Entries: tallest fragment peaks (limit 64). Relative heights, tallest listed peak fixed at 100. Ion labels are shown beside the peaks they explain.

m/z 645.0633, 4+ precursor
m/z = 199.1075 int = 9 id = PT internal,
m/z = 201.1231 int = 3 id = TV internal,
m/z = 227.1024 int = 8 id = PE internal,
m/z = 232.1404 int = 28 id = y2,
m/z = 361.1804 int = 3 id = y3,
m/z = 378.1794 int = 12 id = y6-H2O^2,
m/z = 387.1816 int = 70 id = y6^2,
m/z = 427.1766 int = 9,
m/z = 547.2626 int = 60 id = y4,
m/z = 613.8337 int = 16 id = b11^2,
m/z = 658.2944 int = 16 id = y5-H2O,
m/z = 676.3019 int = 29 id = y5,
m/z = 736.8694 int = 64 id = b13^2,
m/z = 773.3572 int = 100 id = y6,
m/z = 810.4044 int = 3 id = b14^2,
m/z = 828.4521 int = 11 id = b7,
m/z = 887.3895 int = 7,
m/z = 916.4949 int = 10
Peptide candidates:
  KVDEKDLPTTVMDFANPEWEGR (prob. 0.90)
Error: +0.9 ppm
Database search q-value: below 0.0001
Species: Pseudomonas putida
Measured neutral mass: 2576.224 Da

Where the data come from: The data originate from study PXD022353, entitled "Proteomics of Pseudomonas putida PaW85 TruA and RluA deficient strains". Species: Pseudomonas putida KT2440. Sample details: strain: PaW85 (KT2440 isogenic); material: whole cells; genotype: wild type; medium: M9 glucose + casamino acids; time: mid-log phase. Peptides were produced with trypsin as the protease. Measured on LTQ Orbitrap XL.